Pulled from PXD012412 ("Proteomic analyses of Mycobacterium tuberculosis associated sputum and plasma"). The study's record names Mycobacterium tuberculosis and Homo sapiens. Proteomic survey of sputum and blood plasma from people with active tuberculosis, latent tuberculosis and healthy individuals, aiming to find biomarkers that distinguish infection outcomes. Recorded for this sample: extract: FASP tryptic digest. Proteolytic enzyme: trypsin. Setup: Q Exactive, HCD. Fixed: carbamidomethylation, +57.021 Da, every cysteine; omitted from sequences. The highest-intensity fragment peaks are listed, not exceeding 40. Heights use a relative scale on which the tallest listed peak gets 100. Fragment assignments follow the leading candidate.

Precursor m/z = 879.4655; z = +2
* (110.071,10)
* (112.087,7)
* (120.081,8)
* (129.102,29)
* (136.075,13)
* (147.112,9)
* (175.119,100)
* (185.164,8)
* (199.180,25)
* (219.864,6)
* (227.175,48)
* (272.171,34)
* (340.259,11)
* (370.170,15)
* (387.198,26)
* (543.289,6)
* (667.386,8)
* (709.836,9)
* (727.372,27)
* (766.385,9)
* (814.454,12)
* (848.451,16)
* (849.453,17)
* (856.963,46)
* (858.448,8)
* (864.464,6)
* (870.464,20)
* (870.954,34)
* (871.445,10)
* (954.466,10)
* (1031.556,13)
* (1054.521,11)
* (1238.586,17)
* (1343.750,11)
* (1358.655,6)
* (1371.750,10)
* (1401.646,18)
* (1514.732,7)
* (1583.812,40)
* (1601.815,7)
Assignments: {"175.119": "y1 +R", "387.198": "y3 +PD", "543.289": "y5 +GV", "727.372": "y7 +PS", "709.836": "y13^2", "766.385": "y14^2 +I", "227.175": "b2 +LL", "340.259": "b3 +I", "1031.556": "b9", "1371.750": "b13", "1583.812": "b15 +PD", "370.170": "y3-NH3", "1238.586": "y12-NH3", "1401.646": "y13-NH3", "1514.732": "y14-NH3", "199.180": "a2", "870.464": "precursor-H2O^2", "870.954": "precursor-NH3^2", "112.087": "Imm-R-NH3", "136.075": "Imm-Y"}
Top candidate: LLIYGNSNRPSGVPDR
ID confidence: 0.90
Chemical formula: C76H124N24O24; Calculated monoisotopic mass: 1756.9220 Da; Intensity explained: 63%; Cleavages seen: 6 of 15; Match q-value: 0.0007; Precursor neutral mass: 1756.916 Da; Order not shown by the fragments: Y4-R9, P10-S11, G12-V13, P14-D15